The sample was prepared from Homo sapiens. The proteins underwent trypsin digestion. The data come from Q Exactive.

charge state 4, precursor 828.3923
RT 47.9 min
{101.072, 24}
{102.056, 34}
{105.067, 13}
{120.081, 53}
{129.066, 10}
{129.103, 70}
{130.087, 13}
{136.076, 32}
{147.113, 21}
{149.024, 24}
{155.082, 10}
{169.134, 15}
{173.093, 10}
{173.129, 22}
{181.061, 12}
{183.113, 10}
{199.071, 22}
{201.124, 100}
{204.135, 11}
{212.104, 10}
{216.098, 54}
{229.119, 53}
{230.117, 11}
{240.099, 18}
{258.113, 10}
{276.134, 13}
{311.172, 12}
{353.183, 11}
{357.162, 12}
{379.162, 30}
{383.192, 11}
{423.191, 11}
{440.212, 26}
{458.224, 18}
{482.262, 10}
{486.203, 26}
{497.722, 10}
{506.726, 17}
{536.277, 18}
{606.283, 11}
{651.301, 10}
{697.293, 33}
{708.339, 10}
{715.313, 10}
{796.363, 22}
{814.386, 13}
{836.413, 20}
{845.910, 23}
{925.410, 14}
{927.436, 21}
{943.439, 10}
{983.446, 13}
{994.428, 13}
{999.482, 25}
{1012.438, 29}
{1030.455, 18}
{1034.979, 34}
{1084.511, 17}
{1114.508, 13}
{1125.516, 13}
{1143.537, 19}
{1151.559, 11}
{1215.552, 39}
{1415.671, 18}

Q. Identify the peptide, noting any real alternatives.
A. Q(+0.98)AKEPC(+57.02)VESLVSQYFQTVTDYGKDLM(+15.99)EK, probability 99%

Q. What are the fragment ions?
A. {"101.072": "imm. Q", "102.056": "a1", "120.081": "imm. F", "129.103": "y1-H2O", "130.087": "y1-NH3", "136.076": "imm. Y", "147.113": "y1", "173.093": "a2", "173.129": "int SL-CO", "183.113": "int SL-H2O", "201.124": "int SL", "216.098": "int SQ", "229.119": "int VE", "276.134": "int FQ", "311.172": "b3-H2O", "357.162": "int PC(+57.02)V", "379.162": "int SQY", "423.191": "y3", "440.212": "b4-H2O", "458.224": "b4", "486.203": "int EPC(+57.02)V", "506.726": "b9-H2O 2+", "536.277": "y4", "651.301": "y5", "697.293": "b6-H2O", "708.339": "y12 2+", "715.313": "b6", "796.363": "b7-H2O", "814.386": "b7", "836.413": "y7", "845.910": "y14 2+", "925.410": "b8-H2O", "927.436": "y15 2+", "999.482": "y8", "1012.438": "b9-H2O", "1030.455": "b9", "1034.979": "y17 2+", "1084.511": "y18 2+", "1114.508": "y9", "1125.516": "b10-H2O", "1143.537": "b10", "1151.559": "y10-CH4SO", "1215.552": "y10", "1415.671": "y12"}

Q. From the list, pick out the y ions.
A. y1, y3, y4, y5, y7, y8, y9, y10, y12, y14, y15, y17 and y18.

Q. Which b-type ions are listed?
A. b4, b6, b7, b9 and b10.

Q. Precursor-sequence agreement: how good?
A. With a calculated m/z of 828.3928, the error comes to -0.6 ppm.

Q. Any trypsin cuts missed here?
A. Yes, 2; the enzyme did not cut after K3 and K23.